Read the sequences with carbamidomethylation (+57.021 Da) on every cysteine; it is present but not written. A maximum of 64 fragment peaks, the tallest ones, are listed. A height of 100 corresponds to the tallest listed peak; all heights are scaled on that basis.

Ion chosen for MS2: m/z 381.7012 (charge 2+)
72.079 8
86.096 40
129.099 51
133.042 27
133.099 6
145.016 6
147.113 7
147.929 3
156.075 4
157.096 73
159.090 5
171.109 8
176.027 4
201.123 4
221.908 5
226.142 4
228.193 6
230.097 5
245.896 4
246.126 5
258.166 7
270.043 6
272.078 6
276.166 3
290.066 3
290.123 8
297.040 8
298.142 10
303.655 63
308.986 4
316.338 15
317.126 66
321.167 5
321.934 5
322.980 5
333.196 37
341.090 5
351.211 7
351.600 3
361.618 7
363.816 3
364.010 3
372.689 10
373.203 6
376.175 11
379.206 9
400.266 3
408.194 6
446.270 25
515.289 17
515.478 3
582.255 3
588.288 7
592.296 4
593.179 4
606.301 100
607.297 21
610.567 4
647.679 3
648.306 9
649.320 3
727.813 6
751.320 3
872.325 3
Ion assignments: y2 +TR at 276.17, y4 +LG at 446.27, y5 +C at 606.30, y5^2 at 303.66, b2 +GV at 157.10, b3 +C at 317.13, b6 +LGT at 588.29, p-H2O^2 at 372.69, immonium V at 72.08, immonium L/I at 86.10, immonium C(cam) at 133.04
Putative peptide: GVCLGTR, 0.65
Observed mass: 761.388 Da

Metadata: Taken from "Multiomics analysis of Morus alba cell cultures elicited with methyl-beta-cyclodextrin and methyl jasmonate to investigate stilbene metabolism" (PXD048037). Source species: Morus alba. Conditions of this sample: material: suspension culture cells; extract: total protein, phenol extraction, tryptic digest; time: 72 h. Peptides were generated by digestion with trypsin. The instrument in this experiment was 6550 iFunnel Q-TOF LC/MS; ions were fragmented by CID.